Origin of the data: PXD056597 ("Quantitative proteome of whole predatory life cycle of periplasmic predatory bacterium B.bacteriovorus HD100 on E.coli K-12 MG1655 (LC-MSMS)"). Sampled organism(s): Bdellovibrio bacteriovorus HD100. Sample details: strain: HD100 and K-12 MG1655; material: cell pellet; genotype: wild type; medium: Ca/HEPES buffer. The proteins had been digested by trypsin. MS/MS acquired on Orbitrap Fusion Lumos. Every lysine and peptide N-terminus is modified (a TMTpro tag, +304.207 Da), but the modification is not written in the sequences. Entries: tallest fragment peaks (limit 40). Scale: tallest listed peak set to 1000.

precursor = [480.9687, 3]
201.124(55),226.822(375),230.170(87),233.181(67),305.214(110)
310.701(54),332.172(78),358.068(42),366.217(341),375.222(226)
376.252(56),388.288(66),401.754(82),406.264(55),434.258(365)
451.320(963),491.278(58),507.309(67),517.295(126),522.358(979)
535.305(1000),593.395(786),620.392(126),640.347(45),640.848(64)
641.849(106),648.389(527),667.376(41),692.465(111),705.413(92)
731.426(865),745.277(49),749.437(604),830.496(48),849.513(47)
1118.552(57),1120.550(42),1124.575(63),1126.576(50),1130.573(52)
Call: ETITVAAK
Conf.: 99%
Modifications: only the fixed ones; Molecular formula: C52[13C]14H115N11[15N]4O19; Intensity explained: 75%; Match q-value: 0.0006; Species: Bdellovibrio bacteriovorus; Neutral mass: 1439.884 Da; Order not shown by the fragments: none
Peak identities: 201.124 (internal TV), 305.214 (tag ion), 406.264 (a1), 434.258 (b1), 451.320 (y1), 507.309 (a2), 517.295 (b2-18), 522.358 (y2), 535.305 (b2), 593.395 (y3), 620.392 (a3), 648.389 (b3), 692.465 (y4), 731.426 (b4-18), 749.437 (b4), 830.496 (b5-18)